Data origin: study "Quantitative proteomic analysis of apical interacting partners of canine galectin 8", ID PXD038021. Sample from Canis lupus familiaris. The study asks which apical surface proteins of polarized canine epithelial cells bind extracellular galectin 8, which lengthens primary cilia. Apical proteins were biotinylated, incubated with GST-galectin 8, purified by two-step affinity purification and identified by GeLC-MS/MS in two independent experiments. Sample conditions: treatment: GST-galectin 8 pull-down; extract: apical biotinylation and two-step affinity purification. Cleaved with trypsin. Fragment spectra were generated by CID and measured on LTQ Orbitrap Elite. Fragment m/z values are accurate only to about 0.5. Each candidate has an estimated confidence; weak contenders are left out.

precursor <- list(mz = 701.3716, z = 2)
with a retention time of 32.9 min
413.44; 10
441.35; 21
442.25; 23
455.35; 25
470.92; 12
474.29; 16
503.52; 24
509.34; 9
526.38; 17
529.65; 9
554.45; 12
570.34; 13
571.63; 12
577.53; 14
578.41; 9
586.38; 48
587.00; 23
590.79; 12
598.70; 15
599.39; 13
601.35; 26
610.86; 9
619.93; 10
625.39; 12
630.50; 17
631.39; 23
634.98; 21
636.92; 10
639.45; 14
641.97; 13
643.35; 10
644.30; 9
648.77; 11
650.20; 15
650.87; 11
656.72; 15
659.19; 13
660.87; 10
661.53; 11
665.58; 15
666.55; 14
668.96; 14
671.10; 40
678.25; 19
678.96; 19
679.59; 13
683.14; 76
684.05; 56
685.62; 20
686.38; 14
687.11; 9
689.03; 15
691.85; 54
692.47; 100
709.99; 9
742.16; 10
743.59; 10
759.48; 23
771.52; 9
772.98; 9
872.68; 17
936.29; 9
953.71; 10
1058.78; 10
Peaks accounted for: y4 = 503.52 | y5 +Q = 631.39 | y6 +Q = 759.48 | y7 +L = 872.68 | y9 +GE = 1058.78 | y10++ +L = 586.38 | b6 = 643.35 | b7 +Q = 771.52 | b6-H2O = 625.39 | parent-H2O++ = 692.47
Peptide call: TELGELQQTVQR [99%]
Chemical formula: C58H100N18O22; Calculated monoisotopic mass: 1400.7260 Da; Mass error: +1.9 ppm; Matched intensity: 23%; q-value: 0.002; Protein's organism: Canis lupus; Neutral mass: 1400.729 Da; Residues whose order the peaks leave open: T1-E2, G4-E5, T9-R12